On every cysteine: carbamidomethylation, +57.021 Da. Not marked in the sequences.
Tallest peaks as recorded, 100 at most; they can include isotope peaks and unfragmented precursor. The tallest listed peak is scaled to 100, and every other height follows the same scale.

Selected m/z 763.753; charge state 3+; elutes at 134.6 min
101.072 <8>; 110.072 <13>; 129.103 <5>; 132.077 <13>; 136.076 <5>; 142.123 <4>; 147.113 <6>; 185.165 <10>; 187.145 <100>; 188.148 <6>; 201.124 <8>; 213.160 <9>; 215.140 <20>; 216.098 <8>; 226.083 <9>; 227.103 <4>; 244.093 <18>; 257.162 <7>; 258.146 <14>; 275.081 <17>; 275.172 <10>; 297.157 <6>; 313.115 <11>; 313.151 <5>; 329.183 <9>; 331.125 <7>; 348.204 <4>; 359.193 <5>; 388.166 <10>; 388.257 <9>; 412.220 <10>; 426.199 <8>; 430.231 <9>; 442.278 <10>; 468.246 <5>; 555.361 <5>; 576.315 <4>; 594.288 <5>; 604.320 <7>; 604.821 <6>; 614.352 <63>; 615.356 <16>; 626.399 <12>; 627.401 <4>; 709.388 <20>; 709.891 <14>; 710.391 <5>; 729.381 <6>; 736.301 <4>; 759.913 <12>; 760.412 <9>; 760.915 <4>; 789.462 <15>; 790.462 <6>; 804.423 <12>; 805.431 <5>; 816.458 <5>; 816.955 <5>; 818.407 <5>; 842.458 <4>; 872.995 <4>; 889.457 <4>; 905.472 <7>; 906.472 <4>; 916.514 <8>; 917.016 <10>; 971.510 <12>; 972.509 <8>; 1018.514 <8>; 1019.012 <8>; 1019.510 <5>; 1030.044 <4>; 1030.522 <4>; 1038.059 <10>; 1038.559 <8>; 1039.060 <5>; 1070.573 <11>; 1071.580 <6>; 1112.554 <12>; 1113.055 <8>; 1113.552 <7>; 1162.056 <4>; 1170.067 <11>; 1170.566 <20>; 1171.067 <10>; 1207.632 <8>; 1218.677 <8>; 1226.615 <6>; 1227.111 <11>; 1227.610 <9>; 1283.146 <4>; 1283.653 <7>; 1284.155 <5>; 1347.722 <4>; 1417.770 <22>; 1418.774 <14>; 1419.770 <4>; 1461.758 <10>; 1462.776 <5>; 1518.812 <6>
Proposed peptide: TINQ(+0.98)SLLTPLHVEIDPEIQK
Posterior probability: 90%
Could also be: TIN(+0.98)QSLLTPLHVEIDPEIQK [5%]
The site of the modification is ambiguous.
PTMs: deamidation on Q4 | Bonds covered: 16 of 19 | Protein match: Keratin, type II cytoskeletal 4 (KRT4, P19013) | Protein positions: 113-132 | Taxon: Homo sapiens | Precursor neutral mass: 2288.237 Da | Order not fixed by the main ion series: T1-I2, P9-L10, P16-E17
Peak identities (top candidate): 101.072: imm Q, 110.072: imm H, 129.103: y1-H2O, 147.113: y1, 187.145: a2, 188.148: a2 isotope, 201.124: SL internal, 215.140: b2, 216.098: NQ(+0.98)-CO internal, 227.103: PE internal, 244.093: NQ(+0.98) internal, 257.162: y2-H2O, 258.146: y2-NH3, 275.172: y2, 313.115: NQ(+0.98)S-H2O internal, 329.183: b3, 331.125: NQ(+0.98)S internal, 348.204: PLH internal, 388.257: y3, 468.246: PEIQ internal, 576.315: PLHVE internal, 604.320: y10 2+, 604.821: y10 2+ isotope, 614.352: y5, 615.356: y5 isotope, 709.388: y12 2+, 709.891: y12 2+ isotope, 710.391: y12 2+ 2nd isotope, 729.381: y6, 759.913: y13 2+, 760.412: y13 2+ isotope, 760.915: y13 2+ 2nd isotope, 816.458: y14 2+, 816.955: y14 2+ isotope, 842.458: y7, 872.995: y15 2+, 916.514: y16 2+, 917.016: y16 2+ isotope, 971.510: y8, 972.509: y8 isotope, 1038.059: y18 2+, 1038.559: y18 2+ isotope, 1039.060: y18 2+ 2nd isotope, 1070.573: y9, 1071.580: y9 isotope, 1207.632: y10, 1417.770: y12, 1418.774: y12 isotope, 1419.770: y12 2nd isotope, 1518.812: y13

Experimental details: Sample origin: Homo sapiens. Sample details: material: stimulated saliva; extract: LysC and trypsin digest; method: nano-LC C18 reversed phase, Q Exactive HF, top12 DDA HCD. Acquired with HCD fragmentation.